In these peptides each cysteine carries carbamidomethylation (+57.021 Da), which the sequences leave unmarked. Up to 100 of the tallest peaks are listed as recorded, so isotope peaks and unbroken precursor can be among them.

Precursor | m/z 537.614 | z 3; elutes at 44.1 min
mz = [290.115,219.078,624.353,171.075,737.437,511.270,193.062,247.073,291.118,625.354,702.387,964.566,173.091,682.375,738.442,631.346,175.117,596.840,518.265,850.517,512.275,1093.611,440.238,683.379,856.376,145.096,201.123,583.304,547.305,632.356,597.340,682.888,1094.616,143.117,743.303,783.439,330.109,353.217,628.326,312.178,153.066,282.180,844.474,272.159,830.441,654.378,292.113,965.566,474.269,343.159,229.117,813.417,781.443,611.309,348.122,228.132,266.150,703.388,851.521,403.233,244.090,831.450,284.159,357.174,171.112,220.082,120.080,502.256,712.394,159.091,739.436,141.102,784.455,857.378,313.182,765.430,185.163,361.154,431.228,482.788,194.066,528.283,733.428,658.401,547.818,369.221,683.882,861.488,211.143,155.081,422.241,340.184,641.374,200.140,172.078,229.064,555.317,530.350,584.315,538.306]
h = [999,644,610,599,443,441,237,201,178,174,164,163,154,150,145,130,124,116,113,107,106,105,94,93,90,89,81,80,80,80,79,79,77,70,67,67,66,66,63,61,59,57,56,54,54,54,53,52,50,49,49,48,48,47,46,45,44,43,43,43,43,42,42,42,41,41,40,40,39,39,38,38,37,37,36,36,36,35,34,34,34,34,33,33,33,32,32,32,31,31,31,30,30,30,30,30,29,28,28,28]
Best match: DMTAVENLLIAQHR
Probability: 99%
Mods: none
Theoretical neutral mass: 1609.8246 Da
Intensity explained: 53%
Cleavages seen: 12 of 13
Observed mass: 1609.820 Da
Residues whose order the peaks leave open: D1-M2
Peak annotations:
- y1+, 175.117
- y2+, 312.178
- y3+, 440.238
- y4+, 511.270
- y5+, 624.353
- y6+, 737.437
- y6++, 369.221
- y7+, 850.517
- y8+, 964.566
- y8++, 482.788
- y9+, 1093.611
- y9++, 547.305
- y10++, 596.840
- y12++, 682.888
- b2+, 247.073
- b3+, 348.122
- y8-NH3++, 474.269
- b2-H2O+, 229.064
- b3-H2O+, 330.109
- b7-H2O+, 743.303
- b8-H2O+, 856.376
- a2+, 219.078
- int(AV-CO), 143.117
- int(TA-CO), 145.096
- int(TA-H2O), 155.081
- int(AV), 171.112
- int(TA), 173.091
- int(NL-CO), 200.140
- int(VE-CO), 201.123
- int(NL), 228.132
- int(VE), 229.117
- int(EN), 244.090
- int(TAV), 272.159
- int(IAQ), 313.182
- int(VEN), 343.159
- int(ENL), 357.174
- a2+ iso1, 220.082
- y4+ iso1, 512.275
- y10++ iso1, 597.340
- y5+ iso1, 625.354
- y6+ iso1, 738.442
- y7+ iso1, 851.521
- b8-H2O+ iso1, 857.378
- y8+ iso1, 965.566
- y9+ iso1, 1094.616

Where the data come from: Proteolysis was carried out with trypsin. The peptide ions were fragmented by HCD; the mass spectrometer was Orbitrap Exploris 480.